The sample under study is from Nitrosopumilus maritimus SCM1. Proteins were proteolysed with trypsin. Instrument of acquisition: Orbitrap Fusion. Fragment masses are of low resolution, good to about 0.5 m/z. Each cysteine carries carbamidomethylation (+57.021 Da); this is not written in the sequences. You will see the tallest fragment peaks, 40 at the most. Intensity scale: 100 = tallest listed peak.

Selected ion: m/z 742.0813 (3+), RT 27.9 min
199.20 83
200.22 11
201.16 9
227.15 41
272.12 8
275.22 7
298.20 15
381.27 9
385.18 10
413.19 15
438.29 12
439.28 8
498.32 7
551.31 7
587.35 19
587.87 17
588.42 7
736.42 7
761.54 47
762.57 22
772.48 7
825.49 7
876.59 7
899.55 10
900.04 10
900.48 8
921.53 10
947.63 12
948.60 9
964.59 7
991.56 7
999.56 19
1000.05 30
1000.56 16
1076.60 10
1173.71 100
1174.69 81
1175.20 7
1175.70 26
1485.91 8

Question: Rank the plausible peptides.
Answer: IIAEAANGPTLPEADPIIYKK
Confidence in the match: 99%

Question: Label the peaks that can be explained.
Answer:
mz,ion
199.20,a2
227.15,b2
275.22,y2
298.20,b3
381.27,y6 2+
438.29,y3
498.32,b5
587.35,y10 2+
736.42,p-H2O 3+
761.54,y6
762.57,y6 isotope
876.59,y7
899.55,y17 2+
921.53,b10-NH3
947.63,y8
948.60,y8 isotope
999.56,y19 2+
1076.60,y9
1173.71,y10
1174.69,y10 isotope